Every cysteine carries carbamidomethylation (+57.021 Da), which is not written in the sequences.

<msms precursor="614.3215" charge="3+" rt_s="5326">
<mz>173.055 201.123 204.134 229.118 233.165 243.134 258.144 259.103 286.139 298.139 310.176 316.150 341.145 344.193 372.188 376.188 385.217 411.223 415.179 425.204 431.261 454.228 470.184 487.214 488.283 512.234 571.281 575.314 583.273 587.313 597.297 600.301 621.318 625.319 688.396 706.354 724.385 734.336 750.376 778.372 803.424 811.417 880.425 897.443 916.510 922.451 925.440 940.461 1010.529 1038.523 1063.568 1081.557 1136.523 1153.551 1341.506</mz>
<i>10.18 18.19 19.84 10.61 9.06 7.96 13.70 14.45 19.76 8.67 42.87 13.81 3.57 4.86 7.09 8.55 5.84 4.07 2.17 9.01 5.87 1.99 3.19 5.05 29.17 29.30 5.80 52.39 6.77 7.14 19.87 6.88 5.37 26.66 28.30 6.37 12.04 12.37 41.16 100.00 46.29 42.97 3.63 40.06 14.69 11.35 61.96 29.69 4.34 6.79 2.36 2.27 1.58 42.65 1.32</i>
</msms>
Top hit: not identified
Precursor neutral mass: 1839.943 Da

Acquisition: The analysed material came from Salmo salar. Digestion of the proteins employed trypsin. Instrument = Q Exactive.